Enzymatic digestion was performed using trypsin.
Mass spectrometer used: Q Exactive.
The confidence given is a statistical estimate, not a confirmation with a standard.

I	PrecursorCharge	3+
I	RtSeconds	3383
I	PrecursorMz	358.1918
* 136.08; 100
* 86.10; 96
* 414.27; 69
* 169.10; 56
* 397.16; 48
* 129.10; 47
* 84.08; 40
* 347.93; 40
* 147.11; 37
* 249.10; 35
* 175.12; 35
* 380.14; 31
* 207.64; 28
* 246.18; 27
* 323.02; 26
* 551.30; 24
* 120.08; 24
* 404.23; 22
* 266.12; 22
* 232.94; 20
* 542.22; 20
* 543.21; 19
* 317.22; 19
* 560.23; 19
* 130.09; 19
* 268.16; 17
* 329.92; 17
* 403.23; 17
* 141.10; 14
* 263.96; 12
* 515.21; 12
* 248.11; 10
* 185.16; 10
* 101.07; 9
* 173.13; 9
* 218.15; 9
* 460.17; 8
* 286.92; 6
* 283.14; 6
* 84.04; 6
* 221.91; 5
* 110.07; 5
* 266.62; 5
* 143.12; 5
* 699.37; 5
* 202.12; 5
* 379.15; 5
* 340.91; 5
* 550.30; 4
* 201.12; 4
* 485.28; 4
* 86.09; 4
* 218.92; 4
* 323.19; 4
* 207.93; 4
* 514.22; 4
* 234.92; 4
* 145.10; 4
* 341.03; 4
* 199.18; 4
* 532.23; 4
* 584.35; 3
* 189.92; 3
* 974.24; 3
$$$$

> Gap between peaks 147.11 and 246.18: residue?
Subtraction gives 99.07, which matches the residue mass of valine (V) (99.07).

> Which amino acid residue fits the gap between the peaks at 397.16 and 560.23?
It works out to 163.07, which fits tyrosine (Y) (residue mass 163.06).

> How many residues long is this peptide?
Residue count: 9.

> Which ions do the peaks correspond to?
y1+ at 147.11; y2+ at 246.18; y3+ at 317.22; y4+ at 414.27; y4++ at 207.64; b2+ at 266.12; b3+ at 397.16; b4+ at 560.23; y1-H2O+ at 129.10; y1-NH3+ at 130.09; b2-H2O+ at 248.11; b2-NH3+ at 249.10; b3-H2O+ at 379.15; b3-NH3+ at 380.14; b4-H2O+ at 542.22; b4-NH3+ at 543.21; a1+ at 101.07; a4+ at 532.23; internal PA-CO at 141.10; internal PA at 169.10; internal VPA at 268.16; immonium Q-NH3 at 84.04; immonium K-NH3 at 84.08; immonium H at 110.07; immonium Y at 136.08

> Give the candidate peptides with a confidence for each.
* QHMYVPAVK | high, 99%